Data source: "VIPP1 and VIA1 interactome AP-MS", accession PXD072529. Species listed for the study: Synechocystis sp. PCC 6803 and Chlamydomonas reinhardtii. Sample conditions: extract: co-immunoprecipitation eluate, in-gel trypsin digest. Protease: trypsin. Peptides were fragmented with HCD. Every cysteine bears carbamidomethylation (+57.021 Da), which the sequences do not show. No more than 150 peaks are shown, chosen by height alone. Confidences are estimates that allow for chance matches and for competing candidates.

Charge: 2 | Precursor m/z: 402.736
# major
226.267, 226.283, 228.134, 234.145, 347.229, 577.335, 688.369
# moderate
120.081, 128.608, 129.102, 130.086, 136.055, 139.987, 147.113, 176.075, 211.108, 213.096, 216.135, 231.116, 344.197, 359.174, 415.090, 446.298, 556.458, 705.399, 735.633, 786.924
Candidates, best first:
- VQMVLSK (confident)
Modified residues: none | Molecular formula: C35H65N9O10S | Monoisotopic mass: 803.4575 Da | Matched intensity: 59% | Cleavages seen: 6 of 6 | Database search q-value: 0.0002 | Neutral mass: 803.457 Da | Stretches of unproven order: none
Ion assignments:
129.10: y1-18
130.09: y1-17
147.11: y1
211.11: b2-17
216.14: y2-18
228.13: b2
231.12: internal-MV
234.15: y2
344.20: y6-18^2
347.23: y3
359.17: b3
446.30: y4
577.34: y5
688.37: y6-17
705.40: y6